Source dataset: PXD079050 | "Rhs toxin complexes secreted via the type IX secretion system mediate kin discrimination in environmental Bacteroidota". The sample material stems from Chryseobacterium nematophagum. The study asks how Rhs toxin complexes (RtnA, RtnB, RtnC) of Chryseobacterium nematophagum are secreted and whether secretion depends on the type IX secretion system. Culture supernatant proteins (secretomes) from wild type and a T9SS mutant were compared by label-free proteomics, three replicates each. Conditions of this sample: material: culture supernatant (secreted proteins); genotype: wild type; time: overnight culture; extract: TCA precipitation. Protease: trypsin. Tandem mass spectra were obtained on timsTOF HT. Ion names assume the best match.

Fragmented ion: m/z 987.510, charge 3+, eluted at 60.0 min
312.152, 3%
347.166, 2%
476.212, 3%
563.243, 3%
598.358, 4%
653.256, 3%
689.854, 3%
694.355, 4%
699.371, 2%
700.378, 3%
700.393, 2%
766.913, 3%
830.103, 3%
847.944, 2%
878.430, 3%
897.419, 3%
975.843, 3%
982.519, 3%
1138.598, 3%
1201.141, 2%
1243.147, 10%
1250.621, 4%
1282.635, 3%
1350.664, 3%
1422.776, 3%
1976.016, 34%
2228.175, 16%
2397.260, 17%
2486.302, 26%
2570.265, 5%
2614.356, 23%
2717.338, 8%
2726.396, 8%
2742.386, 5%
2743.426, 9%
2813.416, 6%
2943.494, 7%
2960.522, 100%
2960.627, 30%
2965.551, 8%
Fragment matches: 1243.147 y22++, 2742.386 y24 +QE, 2813.416 y25 +A, 347.166 b3 +FAQ, 476.212 b4 +E, 563.243 b5 +S, 1282.635 b12, 847.944 b16++, 2570.265 b23, 2717.338 b24 +F, 689.854 b13-NH3++, 1350.664 b24-NH3++
ID: FAQESGLADHIILLDAQ[+0.9840]KLDENFFPK
Assignment confidence: toss-up, 40%
Close rivals: FAQESGLADHIILLDAQKLDEN[+0.9840]FFPK - long shot, 35%
Neutral mass: 2959.508 Da